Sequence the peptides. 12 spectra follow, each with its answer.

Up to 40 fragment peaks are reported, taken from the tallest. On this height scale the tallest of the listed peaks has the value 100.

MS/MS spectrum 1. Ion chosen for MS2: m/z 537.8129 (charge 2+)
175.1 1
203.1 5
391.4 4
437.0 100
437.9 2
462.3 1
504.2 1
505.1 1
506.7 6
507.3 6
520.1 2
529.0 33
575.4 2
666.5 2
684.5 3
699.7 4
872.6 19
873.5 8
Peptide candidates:
* TTPSIIAFPK 0.90
Fragment assignments:
* 391.4 = y3
* 462.3 = y4
* 575.4 = y5
* 872.6 = y8
* 437.0 = y8++
* 203.1 = b2
* 684.5 = b7
* 666.5 = b7-H2O
* 175.1 = a2
* 529.0 = prec-H2O++
* 873.5 = y8 isotope

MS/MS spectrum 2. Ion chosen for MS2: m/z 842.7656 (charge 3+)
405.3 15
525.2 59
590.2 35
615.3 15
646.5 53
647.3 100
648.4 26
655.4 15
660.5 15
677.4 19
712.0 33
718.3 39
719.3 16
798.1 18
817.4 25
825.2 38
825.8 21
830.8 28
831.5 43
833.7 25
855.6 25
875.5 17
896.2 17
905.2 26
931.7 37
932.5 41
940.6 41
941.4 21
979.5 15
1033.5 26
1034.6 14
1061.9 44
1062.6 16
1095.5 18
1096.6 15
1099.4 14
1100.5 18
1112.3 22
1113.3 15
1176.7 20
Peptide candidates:
* AIQTAAHSDTVTIIATDVAGNATER 0.99
Fragment assignments:
* 405.3 = y3
* 590.2 = y5
* 647.3 = y6
* 718.3 = y7
* 817.4 = y8
* 932.5 = y9
* 1033.5 = y10
* 1095.5 = b11
* 655.4 = b13++
* 712.0 = b14++
* 798.1 = b16++
* 855.6 = b17++
* 905.2 = b18++
* 940.6 = b19++
* 1061.9 = b22++
* 1112.3 = b23++
* 1176.7 = b24++
* 979.5 = b10-NH3
* 646.5 = b13-H2O++
* 931.7 = b19-H2O++
* 648.4 = y6 isotope
* 719.3 = y7 isotope
* 1034.6 = y10 isotope
* 1096.6 = b11 isotope

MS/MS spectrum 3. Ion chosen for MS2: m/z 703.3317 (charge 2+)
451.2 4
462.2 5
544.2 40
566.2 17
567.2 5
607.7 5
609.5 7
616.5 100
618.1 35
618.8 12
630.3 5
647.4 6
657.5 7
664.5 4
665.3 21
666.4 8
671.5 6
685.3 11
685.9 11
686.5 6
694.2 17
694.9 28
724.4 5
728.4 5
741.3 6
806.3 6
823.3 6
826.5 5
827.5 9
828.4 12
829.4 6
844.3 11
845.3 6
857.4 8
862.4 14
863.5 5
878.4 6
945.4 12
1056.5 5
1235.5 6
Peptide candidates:
* SSPNYEALPADNK 0.90
Fragment assignments:
* 544.2 = y5
* 657.5 = y6
* 728.4 = y7
* 857.4 = y8
* 616.5 = y11++
* 862.4 = b8
* 844.3 = b8-H2O
* 694.2 = prec-H2O++
* 863.5 = b8 isotope

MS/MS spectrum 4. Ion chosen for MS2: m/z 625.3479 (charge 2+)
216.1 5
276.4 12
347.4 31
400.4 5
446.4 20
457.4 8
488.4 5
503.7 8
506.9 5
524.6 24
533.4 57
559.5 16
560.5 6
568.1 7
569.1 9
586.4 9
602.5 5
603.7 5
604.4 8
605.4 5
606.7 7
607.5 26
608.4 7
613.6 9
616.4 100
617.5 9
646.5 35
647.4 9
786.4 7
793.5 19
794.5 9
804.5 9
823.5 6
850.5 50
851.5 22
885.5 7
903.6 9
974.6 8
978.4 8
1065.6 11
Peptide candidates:
* LASQGFSLVATR 0.99
Fragment assignments:
* 276.4 = y2
* 347.4 = y3
* 446.4 = y4
* 559.5 = y5
* 646.5 = y6
* 793.5 = y7
* 850.5 = y8
* 1065.6 = y10
* 533.4 = y10++
* 569.1 = y11++
* 400.4 = b4
* 457.4 = b5
* 604.4 = b6
* 804.5 = b8
* 903.6 = b9
* 974.6 = b10
* 524.6 = y10-H2O++
* 586.4 = b6-H2O
* 786.4 = b8-H2O
* 885.5 = b9-H2O
* 616.4 = prec-H2O++
* 560.5 = y5 isotope
* 647.4 = y6 isotope
* 794.5 = y7 isotope
* 851.5 = y8 isotope

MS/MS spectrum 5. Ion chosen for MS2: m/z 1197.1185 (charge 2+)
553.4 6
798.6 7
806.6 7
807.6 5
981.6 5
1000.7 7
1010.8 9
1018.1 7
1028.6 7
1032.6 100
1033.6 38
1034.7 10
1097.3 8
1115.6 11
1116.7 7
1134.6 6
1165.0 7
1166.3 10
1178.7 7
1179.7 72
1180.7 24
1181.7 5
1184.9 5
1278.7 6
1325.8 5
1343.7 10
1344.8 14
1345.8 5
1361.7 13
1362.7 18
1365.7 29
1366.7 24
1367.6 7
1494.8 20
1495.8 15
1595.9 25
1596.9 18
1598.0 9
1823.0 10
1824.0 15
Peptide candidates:
* SIVDGVNLTESVM(+15.99)PESFNVLVK 0.90
Fragment assignments:
* 806.6 = y7
* 1032.6 = y9
* 1179.7 = y10
* 1278.7 = y11
* 1365.7 = y12
* 1494.8 = y13
* 1595.9 = y14
* 1823.0 = y16
* 1097.3 = y20++
* 1028.6 = b10
* 1115.6 = b11
* 1361.7 = b13
* 553.4 = b6-H2O
* 1343.7 = b13-H2O
* 1344.8 = b13-NH3
* 1000.7 = a10
* 1033.6 = y9 isotope
* 1116.7 = b11 isotope
* 1180.7 = y10 isotope
* 1345.8 = b13-NH3 isotope
* 1366.7 = y12 isotope
* 1495.8 = y13 isotope
* 1596.9 = y14 isotope

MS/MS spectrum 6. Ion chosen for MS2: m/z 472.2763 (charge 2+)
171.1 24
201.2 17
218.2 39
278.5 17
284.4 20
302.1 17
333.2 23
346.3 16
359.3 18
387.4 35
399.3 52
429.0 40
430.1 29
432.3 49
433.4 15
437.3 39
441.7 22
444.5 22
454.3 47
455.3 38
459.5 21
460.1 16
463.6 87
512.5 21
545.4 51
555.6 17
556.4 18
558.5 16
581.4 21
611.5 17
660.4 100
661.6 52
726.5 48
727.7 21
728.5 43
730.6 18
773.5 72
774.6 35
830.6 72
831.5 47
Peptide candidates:
* LGLDIVDAK 0.99
Fragment assignments:
* 218.2 = y2
* 333.2 = y3
* 432.3 = y4
* 545.4 = y5
* 660.4 = y6
* 773.5 = y7
* 387.4 = y7++
* 830.6 = y8
* 171.1 = b2
* 284.4 = b3
* 399.3 = b4
* 512.5 = b5
* 611.5 = b6
* 726.5 = b7
* 201.2 = y2-NH3
* 463.6 = prec-H2O++
* 433.4 = y4 isotope
* 661.6 = y6 isotope
* 727.7 = b7 isotope
* 774.6 = y7 isotope
* 831.5 = y8 isotope

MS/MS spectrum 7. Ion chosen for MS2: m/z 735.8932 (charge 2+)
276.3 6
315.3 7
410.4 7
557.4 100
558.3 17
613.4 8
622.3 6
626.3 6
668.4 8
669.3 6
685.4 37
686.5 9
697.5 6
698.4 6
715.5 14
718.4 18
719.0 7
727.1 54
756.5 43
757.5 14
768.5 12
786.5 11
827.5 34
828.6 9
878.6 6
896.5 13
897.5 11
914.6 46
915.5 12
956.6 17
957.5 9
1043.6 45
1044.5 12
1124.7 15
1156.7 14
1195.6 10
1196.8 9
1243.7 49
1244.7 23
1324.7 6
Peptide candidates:
* VQSLSEAAQPLAEK 0.99
Fragment assignments:
* 276.3 = y2
* 557.4 = y5
* 685.4 = y6
* 756.5 = y7
* 827.5 = y8
* 956.6 = y9
* 1043.6 = y10
* 1156.7 = y11
* 1243.7 = y12
* 622.3 = y12++
* 315.3 = b3
* 715.5 = b7
* 786.5 = b8
* 914.6 = b9
* 1124.7 = b11
* 1195.6 = b12
* 1324.7 = b13
* 668.4 = y6-NH3
* 613.4 = y12-H2O++
* 410.4 = b4-H2O
* 626.3 = b6-H2O
* 697.5 = b7-H2O
* 768.5 = b8-H2O
* 896.5 = b9-H2O
* 727.1 = prec-H2O++
* 558.3 = y5 isotope
* 686.5 = y6 isotope
* 757.5 = y7 isotope
* 828.6 = y8 isotope
* 915.5 = b9 isotope
* 957.5 = y9 isotope
* 1044.5 = y10 isotope
* 1244.7 = y12 isotope

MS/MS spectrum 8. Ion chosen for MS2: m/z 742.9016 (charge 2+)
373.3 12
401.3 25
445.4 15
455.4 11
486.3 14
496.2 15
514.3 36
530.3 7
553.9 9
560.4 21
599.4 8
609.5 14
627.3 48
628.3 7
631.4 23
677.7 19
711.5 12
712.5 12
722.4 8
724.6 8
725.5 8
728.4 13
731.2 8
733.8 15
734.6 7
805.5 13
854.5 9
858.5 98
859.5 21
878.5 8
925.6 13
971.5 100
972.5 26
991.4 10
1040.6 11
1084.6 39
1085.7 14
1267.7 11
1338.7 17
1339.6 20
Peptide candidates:
* GDDIIIINADNLAK 0.99
Fragment assignments:
* 445.4 = y4
* 560.4 = y5
* 631.4 = y6
* 858.5 = y8
* 971.5 = y9
* 1084.6 = y10
* 401.3 = b4
* 514.3 = b5
* 627.3 = b6
* 854.5 = b8
* 925.6 = b9
* 1040.6 = b10
* 1267.7 = b12
* 1338.7 = b13
* 728.4 = y7-NH3
* 496.2 = b5-H2O
* 609.5 = b6-H2O
* 722.4 = b7-H2O
* 373.3 = y7++ or a4
* 486.3 = a5 or y9++
* 733.8 = prec-H2O++
* 628.3 = b6 isotope
* 859.5 = y8 isotope
* 972.5 = y9 isotope
* 1085.7 = y10 isotope

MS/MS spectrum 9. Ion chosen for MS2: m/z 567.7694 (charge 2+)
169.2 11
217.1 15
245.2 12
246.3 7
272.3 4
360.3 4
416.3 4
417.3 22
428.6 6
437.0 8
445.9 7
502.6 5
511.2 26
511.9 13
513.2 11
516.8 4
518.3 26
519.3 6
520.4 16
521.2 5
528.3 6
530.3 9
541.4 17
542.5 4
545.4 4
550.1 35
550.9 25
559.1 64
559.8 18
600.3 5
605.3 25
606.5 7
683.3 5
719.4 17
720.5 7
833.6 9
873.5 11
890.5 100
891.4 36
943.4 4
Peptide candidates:
* LMGNNSTGNAR 0.99
Fragment assignments:
* 246.3 = y2
* 417.3 = y4
* 518.3 = y5
* 605.3 = y6
* 719.4 = y7
* 833.6 = y8
* 890.5 = y9
* 445.9 = y9++
* 511.2 = y10++
* 245.2 = b2
* 416.3 = b4
* 530.3 = b5
* 873.5 = y9-NH3
* 600.3 = b6-NH3
* 943.4 = b10-NH3
* 217.1 = a2
* 559.1 = prec-H2O++
* 519.3 = y5 isotope
* 606.5 = y6 isotope
* 720.5 = y7 isotope
* 891.4 = y9 isotope

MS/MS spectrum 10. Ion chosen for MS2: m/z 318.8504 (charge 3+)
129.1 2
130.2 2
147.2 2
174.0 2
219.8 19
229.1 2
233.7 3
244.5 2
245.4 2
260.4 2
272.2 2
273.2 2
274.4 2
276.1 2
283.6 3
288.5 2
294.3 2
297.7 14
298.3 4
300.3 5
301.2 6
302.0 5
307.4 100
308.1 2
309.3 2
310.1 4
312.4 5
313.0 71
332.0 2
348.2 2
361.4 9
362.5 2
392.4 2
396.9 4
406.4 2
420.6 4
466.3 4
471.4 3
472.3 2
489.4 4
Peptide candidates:
* NHTLQTLK 0.99
Fragment assignments:
* 147.2 = y1
* 260.4 = y2
* 361.4 = y3
* 489.4 = y4
* 466.3 = b4
* 233.7 = b4++
* 297.7 = b5++
* 313.0 = prec-H2O+++
* 362.5 = y3 isotope

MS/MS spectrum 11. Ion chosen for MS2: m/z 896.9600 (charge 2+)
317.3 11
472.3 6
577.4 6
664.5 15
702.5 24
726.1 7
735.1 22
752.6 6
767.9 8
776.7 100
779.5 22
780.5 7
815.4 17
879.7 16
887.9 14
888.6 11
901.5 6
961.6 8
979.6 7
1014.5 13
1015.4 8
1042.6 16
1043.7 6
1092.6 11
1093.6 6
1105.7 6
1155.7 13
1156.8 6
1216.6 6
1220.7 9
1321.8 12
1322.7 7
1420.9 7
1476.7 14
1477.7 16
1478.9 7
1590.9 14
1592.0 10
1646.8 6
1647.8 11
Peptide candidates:
* (-17.03)-QGGVFTDNVIDSFIGLK 0.99
Fragment assignments:
* 317.3 = y3
* 577.4 = y5
* 664.5 = y6
* 779.5 = y7
* 1105.7 = y10
* 1220.7 = y11
* 1321.8 = y12
* 735.1 = y13++
* 472.3 = b5
* 901.5 = b9
* 1014.5 = b10
* 1216.6 = b12
* 1476.7 = b14
* 1646.8 = b16
* 726.1 = y13-H2O++
* 887.9 = prec-H2O++
* 780.5 = y7 isotope
* 1015.4 = b10 isotope
* 1322.7 = y12 isotope

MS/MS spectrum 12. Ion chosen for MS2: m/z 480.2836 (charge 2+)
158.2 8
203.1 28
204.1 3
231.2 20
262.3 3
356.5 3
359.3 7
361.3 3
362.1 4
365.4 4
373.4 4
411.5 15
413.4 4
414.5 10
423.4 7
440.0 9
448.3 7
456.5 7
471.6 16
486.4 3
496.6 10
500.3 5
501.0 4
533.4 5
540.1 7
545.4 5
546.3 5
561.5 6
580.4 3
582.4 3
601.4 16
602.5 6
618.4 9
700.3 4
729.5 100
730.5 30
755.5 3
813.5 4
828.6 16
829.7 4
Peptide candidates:
* MVQDLILK 0.99
Fragment assignments:
* 373.4 = y3
* 486.4 = y4
* 601.4 = y5
* 729.5 = y6
* 365.4 = y6++
* 828.6 = y7
* 231.2 = b2
* 359.3 = b3
* 700.3 = b6
* 813.5 = b7
* 203.1 = a2
* 471.6 = prec-H2O++
* 602.5 = y5 isotope
* 730.5 = y6 isotope
* 829.7 = y7 isotope

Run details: The study's record names Bathymodiolus thermophilus and Bathymodiolus azoricus. Experimental condition: material: gill tissue. The digesting enzyme was trypsin. Fragment m/z values are accurate only to about 0.5.